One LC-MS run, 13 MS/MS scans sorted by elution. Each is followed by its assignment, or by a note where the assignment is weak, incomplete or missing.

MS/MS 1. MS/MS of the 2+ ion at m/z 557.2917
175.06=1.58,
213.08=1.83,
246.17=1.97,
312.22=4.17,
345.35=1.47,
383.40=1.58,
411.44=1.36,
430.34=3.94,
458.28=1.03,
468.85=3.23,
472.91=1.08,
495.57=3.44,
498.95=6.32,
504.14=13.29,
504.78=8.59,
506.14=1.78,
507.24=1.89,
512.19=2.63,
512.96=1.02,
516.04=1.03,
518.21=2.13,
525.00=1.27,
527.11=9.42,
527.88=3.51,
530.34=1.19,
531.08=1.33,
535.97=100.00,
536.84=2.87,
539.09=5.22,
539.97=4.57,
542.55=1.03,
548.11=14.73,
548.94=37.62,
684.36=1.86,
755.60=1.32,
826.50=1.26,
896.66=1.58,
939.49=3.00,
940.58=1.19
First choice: (+43.01)-GPGSGREAAIR (confidence 0.70)
Interpreted peaks:
  430.34 y4
  527.11 a6
  548.11 p-H2O++
  939.49 b10
  940.58 b10 M+1

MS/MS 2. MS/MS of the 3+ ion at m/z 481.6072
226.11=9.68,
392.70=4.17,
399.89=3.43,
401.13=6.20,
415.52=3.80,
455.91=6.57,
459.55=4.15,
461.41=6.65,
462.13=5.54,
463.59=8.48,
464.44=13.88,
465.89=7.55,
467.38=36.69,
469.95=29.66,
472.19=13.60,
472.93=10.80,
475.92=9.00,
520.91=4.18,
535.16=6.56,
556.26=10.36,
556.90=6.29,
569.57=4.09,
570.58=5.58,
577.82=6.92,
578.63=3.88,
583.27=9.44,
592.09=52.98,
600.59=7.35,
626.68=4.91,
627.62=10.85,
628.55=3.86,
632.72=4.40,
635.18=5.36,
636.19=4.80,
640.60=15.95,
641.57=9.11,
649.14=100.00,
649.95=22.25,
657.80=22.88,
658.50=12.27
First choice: (+43.01)-TVIREREIAANK (confidence 0.85)
Modifications: carbamylation on the N-terminus | Chemical formula: C60H107N21O20 | Backbone bonds with an ion: 8 of 11 | Source protein: Large ribosomal subunit protein uL29 (rpmC, P12873) | Species: Bacillus subtilis
Interpreted peaks:
  226.11 b2-H2O
  399.89 b6++
  464.44 b7++
  465.89 y8++
  475.92 p-H2O+++
  520.91 b8++
  556.26 b9++
  592.09 b10++
  600.59 y10++
  649.14 b11++

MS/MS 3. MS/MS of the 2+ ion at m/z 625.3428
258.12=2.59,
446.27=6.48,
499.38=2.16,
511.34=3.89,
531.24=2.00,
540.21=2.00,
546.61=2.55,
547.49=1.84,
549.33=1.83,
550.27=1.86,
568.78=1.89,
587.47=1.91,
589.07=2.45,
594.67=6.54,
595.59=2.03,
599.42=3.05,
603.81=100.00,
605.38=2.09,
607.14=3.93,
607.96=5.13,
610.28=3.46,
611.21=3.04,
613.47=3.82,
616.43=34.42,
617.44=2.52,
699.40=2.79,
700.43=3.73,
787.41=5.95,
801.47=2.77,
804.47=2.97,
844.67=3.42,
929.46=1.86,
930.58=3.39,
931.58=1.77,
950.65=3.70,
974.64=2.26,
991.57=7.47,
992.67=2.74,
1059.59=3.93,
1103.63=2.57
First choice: LGEYK(+43.01)GLGIEK (confidence 0.90)
Modifications: carbamylation on K5 | Chemical formula: C56H92N14O18 | Backbone bonds with an ion: 4 of 10 | Source protein: Trigger factor (tig, P80698) | Species: Bacillus subtilis
Interpreted peaks:
  258.12 y2-H2O
  446.27 y4
  599.42 y6-NH3
  804.47 b7
  950.65 y8
  974.64 b9
  1103.63 b10

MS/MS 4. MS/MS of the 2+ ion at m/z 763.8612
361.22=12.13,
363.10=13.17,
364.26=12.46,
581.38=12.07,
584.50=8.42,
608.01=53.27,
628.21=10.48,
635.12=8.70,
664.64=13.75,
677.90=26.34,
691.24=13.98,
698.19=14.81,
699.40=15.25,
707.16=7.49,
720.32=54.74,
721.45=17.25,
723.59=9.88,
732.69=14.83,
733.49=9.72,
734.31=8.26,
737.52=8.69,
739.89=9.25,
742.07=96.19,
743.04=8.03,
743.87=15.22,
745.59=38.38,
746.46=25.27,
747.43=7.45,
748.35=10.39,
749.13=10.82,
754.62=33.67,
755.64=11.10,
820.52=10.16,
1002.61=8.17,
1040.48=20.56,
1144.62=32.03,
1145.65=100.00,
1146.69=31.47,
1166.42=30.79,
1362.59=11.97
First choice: (+43.01)-EVSQGYEC(+57.02)GITIK (confidence 0.80)
Interpreted peaks:
  361.22 y3
  628.21 y11++
  677.90 y12++
  691.24 y6
  707.16 b6
  754.62 p-H2O++
  820.52 y7
  1040.48 y9
  1166.42 b10
  1362.59 b12-H2O

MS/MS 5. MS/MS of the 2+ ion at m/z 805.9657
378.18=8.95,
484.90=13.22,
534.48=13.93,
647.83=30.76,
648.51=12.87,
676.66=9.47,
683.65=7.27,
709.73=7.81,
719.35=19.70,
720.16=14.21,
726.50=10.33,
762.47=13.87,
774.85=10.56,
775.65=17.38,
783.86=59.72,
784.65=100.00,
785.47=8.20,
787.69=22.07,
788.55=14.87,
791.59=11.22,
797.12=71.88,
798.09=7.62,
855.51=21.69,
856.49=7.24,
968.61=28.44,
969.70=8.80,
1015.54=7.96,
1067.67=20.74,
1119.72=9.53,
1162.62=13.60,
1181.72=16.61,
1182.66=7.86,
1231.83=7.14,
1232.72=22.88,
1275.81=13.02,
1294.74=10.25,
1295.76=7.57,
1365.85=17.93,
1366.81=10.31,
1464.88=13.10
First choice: no reliable match

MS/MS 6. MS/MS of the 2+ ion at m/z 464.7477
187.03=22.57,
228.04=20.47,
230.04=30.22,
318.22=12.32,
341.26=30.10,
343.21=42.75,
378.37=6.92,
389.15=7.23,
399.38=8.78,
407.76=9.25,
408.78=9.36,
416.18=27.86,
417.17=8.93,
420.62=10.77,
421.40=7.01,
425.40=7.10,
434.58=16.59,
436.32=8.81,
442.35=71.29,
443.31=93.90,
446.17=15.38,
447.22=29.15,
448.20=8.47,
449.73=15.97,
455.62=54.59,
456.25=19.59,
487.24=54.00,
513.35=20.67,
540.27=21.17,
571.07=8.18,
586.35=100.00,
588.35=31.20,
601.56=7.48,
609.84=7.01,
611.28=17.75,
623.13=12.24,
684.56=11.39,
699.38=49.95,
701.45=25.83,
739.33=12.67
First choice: (+43.01)-WLVAPGDK (confidence 0.90)
Modifications: carbamylation on the N-terminus | Chemical formula: C43H65N11O12 | Backbone bonds with an ion: 4 of 7 | Source protein: Lipoamide acyltransferase component of branched-chain alpha-keto acid dehydrogenase complex (bfmBB, P37942) | Species: Bacillus subtilis
Interpreted peaks:
  230.04 b1
  343.21 b2
  416.18 y4
  417.17 y4 M+1
  442.35 b3
  455.62 p-H2O++
  487.24 y5
  513.35 b4
  586.35 y6
  699.38 y7

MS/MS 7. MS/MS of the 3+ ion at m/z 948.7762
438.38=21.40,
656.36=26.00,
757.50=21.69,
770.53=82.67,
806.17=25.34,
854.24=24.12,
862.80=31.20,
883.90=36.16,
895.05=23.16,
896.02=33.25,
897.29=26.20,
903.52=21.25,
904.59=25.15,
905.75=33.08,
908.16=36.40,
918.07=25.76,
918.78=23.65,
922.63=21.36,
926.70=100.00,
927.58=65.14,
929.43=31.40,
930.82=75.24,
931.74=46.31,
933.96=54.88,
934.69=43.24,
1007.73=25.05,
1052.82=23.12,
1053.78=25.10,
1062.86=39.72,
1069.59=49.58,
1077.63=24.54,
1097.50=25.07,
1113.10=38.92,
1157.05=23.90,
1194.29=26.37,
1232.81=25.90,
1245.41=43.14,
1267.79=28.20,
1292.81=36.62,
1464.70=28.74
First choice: AVAITYTGDGGASQGDFYEGINFAGAYK at M+1 (confidence 0.70)
Interpreted peaks:
  438.38 y4
  656.36 y6
  770.53 y7
  883.90 y16++
  922.63 y9-H2O
  1053.78 y21-H2O++
  1062.86 y21++
  1069.59 y10
  1077.63 b12
  1113.10 y22++
  1232.81 y11
  1245.41 y24++
  1267.79 b26++
  1292.81 b14
  1464.70 b16

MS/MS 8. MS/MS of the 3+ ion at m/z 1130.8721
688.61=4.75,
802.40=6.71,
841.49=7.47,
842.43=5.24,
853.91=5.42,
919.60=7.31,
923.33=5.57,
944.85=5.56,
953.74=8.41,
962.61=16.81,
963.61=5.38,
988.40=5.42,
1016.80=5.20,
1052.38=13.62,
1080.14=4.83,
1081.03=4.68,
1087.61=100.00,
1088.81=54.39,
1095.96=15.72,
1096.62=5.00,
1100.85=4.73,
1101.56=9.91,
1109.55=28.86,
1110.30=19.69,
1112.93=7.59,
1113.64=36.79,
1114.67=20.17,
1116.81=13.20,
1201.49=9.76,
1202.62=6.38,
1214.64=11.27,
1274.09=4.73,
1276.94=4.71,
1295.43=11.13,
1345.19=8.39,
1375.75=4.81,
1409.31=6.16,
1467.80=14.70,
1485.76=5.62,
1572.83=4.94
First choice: DSGDTVQVGEIIGTISEGAGESSAPAPTEK(+43.01)TESK (confidence 0.35)
Interpreted peaks:
  688.61 y13++
  802.40 b8
  841.49 b9-H2O
  953.74 y19++
  962.61 y8
  963.61 y8 M+1
  988.40 b10
  1080.14 y22-H2O++
  1095.96 b23++
  1101.56 b11
  1113.64 y10-NH3
  1114.67 y10-NH3 M+1
  1214.64 b12
  1295.43 y26++
  1375.75 y13
  1467.80 b15-H2O
  1485.76 b15
  1572.83 b16

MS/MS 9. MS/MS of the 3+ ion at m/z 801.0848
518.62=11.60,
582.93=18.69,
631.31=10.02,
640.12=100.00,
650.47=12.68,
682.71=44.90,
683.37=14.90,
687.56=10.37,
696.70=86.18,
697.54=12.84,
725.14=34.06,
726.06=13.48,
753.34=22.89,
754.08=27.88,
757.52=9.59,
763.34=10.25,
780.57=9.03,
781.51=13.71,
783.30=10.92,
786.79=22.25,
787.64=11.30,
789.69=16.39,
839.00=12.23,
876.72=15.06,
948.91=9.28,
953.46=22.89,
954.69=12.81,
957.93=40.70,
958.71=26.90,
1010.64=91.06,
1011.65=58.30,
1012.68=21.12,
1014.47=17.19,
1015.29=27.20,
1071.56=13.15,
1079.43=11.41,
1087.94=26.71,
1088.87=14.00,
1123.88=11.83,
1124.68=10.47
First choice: (+43.01)-AIFLTHGHDENIGGVFYLLNK (confidence 0.55)
Interpreted peaks:
  582.93 b10++
  640.12 b11++
  650.47 y5
  696.70 b12++
  725.14 b13++
  753.34 b14++
  763.34 y20+++
  783.30 b7
  876.72 b16++
  953.46 y8
  957.93 b17++ or y17++
  1010.64 y9
  1011.65 y9 M+1
  1014.47 b18++ or y18++
  1087.94 y19++

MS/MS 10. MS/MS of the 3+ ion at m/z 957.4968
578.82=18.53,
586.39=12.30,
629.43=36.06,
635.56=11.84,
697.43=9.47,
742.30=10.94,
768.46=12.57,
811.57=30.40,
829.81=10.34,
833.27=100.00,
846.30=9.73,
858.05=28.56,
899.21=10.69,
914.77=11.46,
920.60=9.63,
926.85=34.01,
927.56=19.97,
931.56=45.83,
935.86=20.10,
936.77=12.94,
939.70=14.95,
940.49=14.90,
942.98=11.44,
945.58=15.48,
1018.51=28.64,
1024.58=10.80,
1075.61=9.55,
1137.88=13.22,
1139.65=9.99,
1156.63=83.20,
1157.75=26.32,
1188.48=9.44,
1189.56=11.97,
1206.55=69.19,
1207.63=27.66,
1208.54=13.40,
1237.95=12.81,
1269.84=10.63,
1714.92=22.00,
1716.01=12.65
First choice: FQAGELDWAGMPLGQLPTESLPTLK(+43.01)K (confidence 0.40)
Interpreted peaks:
  578.82 y10++
  629.43 y5
  635.56 y11++
  811.57 y7-H2O
  833.27 y15++
  858.05 b16++
  926.85 y17++
  1018.51 b9
  1075.61 b10
  1139.65 y10-NH3
  1156.63 y10
  1157.75 y10 M+1
  1188.48 b11-H2O
  1189.56 b11-NH3
  1206.55 b11
  1207.63 b11 M+1
  1269.84 y11
  1714.92 b16
  1716.01 b16 M+1

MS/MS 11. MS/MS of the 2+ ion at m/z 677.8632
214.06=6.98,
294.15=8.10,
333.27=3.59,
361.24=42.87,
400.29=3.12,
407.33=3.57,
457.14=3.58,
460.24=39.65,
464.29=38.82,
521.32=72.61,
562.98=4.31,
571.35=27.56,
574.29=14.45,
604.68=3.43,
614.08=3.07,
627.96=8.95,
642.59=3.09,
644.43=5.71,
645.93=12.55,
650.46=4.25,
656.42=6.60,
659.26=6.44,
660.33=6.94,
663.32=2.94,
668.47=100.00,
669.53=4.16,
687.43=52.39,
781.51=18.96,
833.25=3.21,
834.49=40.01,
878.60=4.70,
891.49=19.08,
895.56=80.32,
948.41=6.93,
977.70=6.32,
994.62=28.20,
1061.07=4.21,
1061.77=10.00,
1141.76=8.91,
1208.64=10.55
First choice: (+43.01)-GIFVNIFGGIM(+15.99)K (confidence 0.90)
Modifications: carbamylation on the N-terminus and oxidation on M11 | Chemical formula: C63H99N15O16S | Backbone bonds with an ion: 11 of 11 | Source protein: Succinate--CoA ligase [ADP-forming] subunit beta (sucC, P80886) | Species: Bacillus subtilis
Interpreted peaks:
  214.06 b2
  294.15 y2
  333.27 a3
  361.24 b3
  407.33 y3
  460.24 b4
  464.29 y4
  521.32 y5
  571.35 y10++
  574.29 b5
  627.96 y11++
  650.46 y6-H2O
  668.47 y6
  669.53 y6 M+1
  687.43 b6
  781.51 y7
  834.49 b7
  878.60 y8-NH3
  891.49 b8
  895.56 y8
  948.41 b9
  994.62 y9
  1061.77 b10
  1141.76 y10
  1208.64 b11

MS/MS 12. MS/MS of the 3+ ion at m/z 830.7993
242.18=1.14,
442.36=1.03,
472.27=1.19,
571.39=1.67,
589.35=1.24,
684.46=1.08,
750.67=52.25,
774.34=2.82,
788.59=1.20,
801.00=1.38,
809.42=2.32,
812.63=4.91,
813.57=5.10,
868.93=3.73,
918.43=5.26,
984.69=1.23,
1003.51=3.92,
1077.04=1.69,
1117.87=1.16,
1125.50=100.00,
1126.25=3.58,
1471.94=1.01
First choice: (+57.02)-LAPFGIVGLETAFPLLYTHFVK (confidence 0.35)
Interpreted peaks:
  242.18 b2
  750.67 y20+++
  774.34 y21+++
  812.63 b8
  868.93 y15++
  918.43 y16++
  1125.50 y20++

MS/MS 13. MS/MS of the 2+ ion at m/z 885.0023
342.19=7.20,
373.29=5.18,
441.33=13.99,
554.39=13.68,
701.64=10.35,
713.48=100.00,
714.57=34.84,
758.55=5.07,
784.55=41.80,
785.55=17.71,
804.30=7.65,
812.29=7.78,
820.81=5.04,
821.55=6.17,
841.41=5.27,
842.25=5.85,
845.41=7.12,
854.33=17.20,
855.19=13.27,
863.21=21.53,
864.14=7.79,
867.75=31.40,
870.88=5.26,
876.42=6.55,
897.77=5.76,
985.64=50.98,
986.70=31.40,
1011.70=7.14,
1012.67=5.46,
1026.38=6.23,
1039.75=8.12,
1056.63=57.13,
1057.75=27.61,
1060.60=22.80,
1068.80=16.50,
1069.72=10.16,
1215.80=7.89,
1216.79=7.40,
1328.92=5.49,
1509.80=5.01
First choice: (+43.01)-GGLAVLFGNLAPDGAIIK (confidence 0.90)
Modifications: carbamylation on the N-terminus | Chemical formula: C81H133N21O23 | Backbone bonds with an ion: 10 of 17 | Source protein: Dihydroxy-acid dehydratase (ilvD, P51785) | Species: Bacillus subtilis
Interpreted peaks:
  342.19 b4
  373.29 y3
  441.33 b5
  554.39 b6
  701.64 b7
  713.48 y7
  714.57 y7 M+1
  758.55 b8
  784.55 y8
  785.55 y8 M+1
  897.77 y9
  985.64 b10
  986.70 b10 M+1
  1011.70 y10
  1012.67 y10 M+1
  1039.75 b11-NH3
  1056.63 b11
  1057.75 b11 M+1
  1068.80 y11
  1069.72 y11 M+1
  1215.80 y12
  1216.79 y12 M+1
  1328.92 y13
  1509.80 b16

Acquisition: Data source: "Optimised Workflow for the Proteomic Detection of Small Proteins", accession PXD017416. Sample source (organism): Bacillus subtilis subsp. subtilis str. 168. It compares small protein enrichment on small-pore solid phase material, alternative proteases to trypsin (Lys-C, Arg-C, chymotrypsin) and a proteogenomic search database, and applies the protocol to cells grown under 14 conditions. The sample: strain: 168 trp+; material: cells; extract: Lys-C digest; method: LTQ Orbitrap Elite, CID. Proteins were subjected to digestion with trypsin. MS2 fragmentation method: CID. MS2 resolution: low (0.5 m/z tolerance).